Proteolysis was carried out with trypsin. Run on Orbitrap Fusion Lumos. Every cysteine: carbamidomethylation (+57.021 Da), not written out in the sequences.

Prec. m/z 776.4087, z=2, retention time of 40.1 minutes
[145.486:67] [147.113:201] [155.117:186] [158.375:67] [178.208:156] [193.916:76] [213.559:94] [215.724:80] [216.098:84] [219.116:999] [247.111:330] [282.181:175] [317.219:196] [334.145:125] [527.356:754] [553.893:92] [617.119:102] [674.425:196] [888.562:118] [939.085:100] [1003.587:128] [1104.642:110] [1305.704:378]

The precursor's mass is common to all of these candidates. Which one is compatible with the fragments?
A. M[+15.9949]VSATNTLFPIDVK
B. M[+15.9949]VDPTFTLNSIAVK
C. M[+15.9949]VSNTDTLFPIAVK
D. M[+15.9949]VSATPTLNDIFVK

The peptide is M[+15.9949]VSNTDTLFPIAVK (C).

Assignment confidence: 99%
Explained peaks: [(147.113, "y1"), (317.219, "y3"), (527.356, "y5"), (674.425, "y6"), (888.562, "y8"), (1003.587, "y9"), (1104.642, "y10"), (1305.704, "y12"), (247.111, "b2"), (334.145, "b3"), (219.116, "a2"), (216.098, "int NT"), (282.181, "int PIA")]